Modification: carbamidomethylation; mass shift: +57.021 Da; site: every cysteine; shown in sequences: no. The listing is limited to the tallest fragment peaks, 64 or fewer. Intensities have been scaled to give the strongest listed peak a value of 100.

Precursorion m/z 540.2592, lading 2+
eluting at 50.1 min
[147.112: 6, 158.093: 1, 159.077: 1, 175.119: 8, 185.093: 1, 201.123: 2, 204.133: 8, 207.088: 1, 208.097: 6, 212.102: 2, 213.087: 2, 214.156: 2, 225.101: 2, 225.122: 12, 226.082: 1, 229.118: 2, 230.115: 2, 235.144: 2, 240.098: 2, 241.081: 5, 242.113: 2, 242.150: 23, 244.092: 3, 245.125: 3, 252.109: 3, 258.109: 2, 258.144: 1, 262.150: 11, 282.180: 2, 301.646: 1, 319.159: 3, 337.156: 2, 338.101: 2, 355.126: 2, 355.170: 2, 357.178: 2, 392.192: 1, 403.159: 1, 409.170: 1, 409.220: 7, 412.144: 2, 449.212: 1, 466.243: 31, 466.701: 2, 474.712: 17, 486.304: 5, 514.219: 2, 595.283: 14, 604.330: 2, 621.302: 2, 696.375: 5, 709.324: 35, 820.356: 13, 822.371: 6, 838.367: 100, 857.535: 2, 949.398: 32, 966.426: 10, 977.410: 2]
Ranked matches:
1) LQENEGFSR: secure
Modified residues: none
Formula: C45H70N14O17
Monoisotopic mass: 1078.5043 Da
Precursor error: -0.5 ppm
Bonds covered: 8 of 8
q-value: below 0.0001
Neutral mass: 1078.504 Da
Fragment assignments: y1+ at 175.119 | y2+ at 262.150 | y3+ at 409.220 | y4+ at 466.243 | y5+ at 595.283 | y6+ at 709.324 | y6++ at 355.170 | y7+ at 838.367 | y8+ at 966.426 | b2+ at 242.150 | y1-NH3+ at 158.093 | y2-NH3+ at 245.125 | y3-NH3+ at 392.192 | y4-NH3+ at 449.212 | y7-H2O+ at 820.356 | y8-NH3+ at 949.398 | y8-H2O++ at 474.712 | b2-NH3+ at 225.122 | a2+ at 214.156 | int(EN-H2O) at 226.082 | int(QE-CO) at 230.115 | int(QE-H2O) at 240.098 | int(EN) at 244.092 | int(QE) at 258.109

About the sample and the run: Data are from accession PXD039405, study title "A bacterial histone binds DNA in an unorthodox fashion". The sample: organism: Bdellovibrio bacteriovorus; material: cells; extract: whole cell extract; method: Q Exactive, HCD, 120 min gradient. Digestion of the proteins employed trypsin. Fragmentation type: HCD.